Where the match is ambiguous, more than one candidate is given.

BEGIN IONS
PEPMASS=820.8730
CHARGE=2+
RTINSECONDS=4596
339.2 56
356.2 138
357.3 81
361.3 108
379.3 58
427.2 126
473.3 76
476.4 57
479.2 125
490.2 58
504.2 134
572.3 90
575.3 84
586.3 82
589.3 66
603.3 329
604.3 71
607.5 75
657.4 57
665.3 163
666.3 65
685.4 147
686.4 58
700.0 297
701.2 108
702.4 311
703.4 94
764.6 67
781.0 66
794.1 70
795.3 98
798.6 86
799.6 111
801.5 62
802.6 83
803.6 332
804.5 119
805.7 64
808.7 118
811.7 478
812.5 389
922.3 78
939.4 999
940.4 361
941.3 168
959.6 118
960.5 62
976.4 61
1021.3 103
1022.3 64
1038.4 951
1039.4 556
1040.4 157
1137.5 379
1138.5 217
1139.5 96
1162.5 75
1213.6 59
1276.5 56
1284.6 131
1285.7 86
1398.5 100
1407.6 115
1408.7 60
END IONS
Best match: IENFVVNC(+57.02)GENMSK (prob. 99%)
Mods: carbamidomethylation on C8
Molecular formula: C68H109N19O24S2
Precursor error: -1.2 ppm
Intensity explained: 66%
Order not fixed by the main ion series: N7-C8, G9-E10, S13-K14
Peak identities: b3-H2O = 339.2; a4 = 476.4; y4 = 479.2; b4 = 504.2; a5 = 575.3; b5-NH3 = 586.3; b5 = 603.3; b5 isotope = 604.3; y6 = 665.3; y6 isotope = 666.3; b6-NH3 = 685.4; b6-NH3 isotope = 686.4; y12++ = 700.0; b6 = 702.4; b6 isotope = 703.4; y13++ = 764.6; precursor-H2O++ = 811.7; y8-NH3 = 922.3; y8 = 939.4; y8 isotope = 940.4; b8 = 976.4; y9 = 1038.4; y9 isotope = 1039.4; y10 = 1137.5; y10 isotope = 1138.5; b10 = 1162.5; b11 = 1276.5; y11 = 1284.6; y11 isotope = 1285.7; y12 = 1398.5; b12 = 1407.6; b12 isotope = 1408.7

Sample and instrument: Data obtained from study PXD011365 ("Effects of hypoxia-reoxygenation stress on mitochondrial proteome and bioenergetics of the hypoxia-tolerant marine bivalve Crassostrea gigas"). Organism of origin: Magallana gigas. The sample: material: gill mitochondria; extract: phosphoprotein-enriched mitochondrial proteins. Proteins were digested with trypsin. These are CID spectra. Fragment tolerance: 0.5 m/z.